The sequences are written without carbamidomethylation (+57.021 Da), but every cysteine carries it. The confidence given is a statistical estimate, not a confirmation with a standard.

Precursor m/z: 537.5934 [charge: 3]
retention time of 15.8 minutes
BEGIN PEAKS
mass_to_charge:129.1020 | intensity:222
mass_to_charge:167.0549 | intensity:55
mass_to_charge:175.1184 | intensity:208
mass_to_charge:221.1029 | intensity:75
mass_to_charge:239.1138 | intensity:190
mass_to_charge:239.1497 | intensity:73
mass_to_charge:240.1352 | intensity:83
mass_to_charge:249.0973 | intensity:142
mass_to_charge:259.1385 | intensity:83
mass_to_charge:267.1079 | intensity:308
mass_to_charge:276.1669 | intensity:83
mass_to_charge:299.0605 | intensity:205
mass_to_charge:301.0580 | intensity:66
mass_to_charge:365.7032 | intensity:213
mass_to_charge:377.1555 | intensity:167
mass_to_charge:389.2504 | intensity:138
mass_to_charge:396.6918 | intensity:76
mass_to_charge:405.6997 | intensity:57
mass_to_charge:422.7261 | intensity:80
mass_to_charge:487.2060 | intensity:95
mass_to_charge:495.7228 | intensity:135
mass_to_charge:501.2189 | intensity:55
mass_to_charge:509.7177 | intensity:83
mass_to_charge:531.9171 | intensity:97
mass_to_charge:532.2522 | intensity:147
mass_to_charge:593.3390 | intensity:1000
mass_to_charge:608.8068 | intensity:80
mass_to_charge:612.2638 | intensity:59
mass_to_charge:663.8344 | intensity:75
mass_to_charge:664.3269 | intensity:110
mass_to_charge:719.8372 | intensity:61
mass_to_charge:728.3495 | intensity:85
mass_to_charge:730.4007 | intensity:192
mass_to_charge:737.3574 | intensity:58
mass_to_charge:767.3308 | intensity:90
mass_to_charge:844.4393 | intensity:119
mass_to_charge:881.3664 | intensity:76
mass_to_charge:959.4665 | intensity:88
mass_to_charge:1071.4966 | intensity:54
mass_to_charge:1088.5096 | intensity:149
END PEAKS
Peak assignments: 175.1184 is y_1, 276.1669 is y_2, 389.2504 is y_3, 593.3390 is y_5, 730.4007 is y_6, 365.7032 is y_6²⁺, 844.4393 is y_7, 422.7261 is y_7²⁺, 959.4665 is y_8, 1088.5096 is y_9, 608.8068 is y_10²⁺, 737.3574 is y_12²⁺, 267.1079 is b_2, 767.3308 is b_6, 881.3664 is b_7, 509.7177 is b_8²⁺, 259.1385 is y_2-NH3, 663.8344 is y_11-H2O²⁺, 664.3269 is y_11-NH3²⁺, 728.3495 is y_12-H2O²⁺, 249.0973 is b_2-H2O, 377.1555 is b_3-H2O, 239.1138 is a_2, 531.9171 is parent-NH3³⁺, 532.2522 is parent-NH3³⁺ iso1
ID: HEQKEDNHGFITR (prob. 99%)
Modified residues: none
Molecular formula: C68H103N23O23
Theoretical neutral mass: 1609.7597 Da
Intensity explained: 75%
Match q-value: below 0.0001
Protein's organism: Mytilus edulis
Neutral mass: 1609.758 Da
Order taken from the database: G9-F10

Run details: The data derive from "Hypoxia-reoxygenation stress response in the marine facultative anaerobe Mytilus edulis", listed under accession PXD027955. Derived from Mytilus edulis. The study tests how isolated mitochondria of the blue mussel respond to acute hypoxia-reoxygenation stress (10 min anoxia then 15 min reoxygenation) compared with normoxic controls. Enriched mitochondrial phosphoproteins were analysed by label-free LC-MS/MS in five biological replicates per condition. Sample details: material: digestive gland mitochondria; extract: phosphoprotein enrichment; treatment: normoxic control. Proteins were digested with trypsin. Spectrometer: Q Exactive.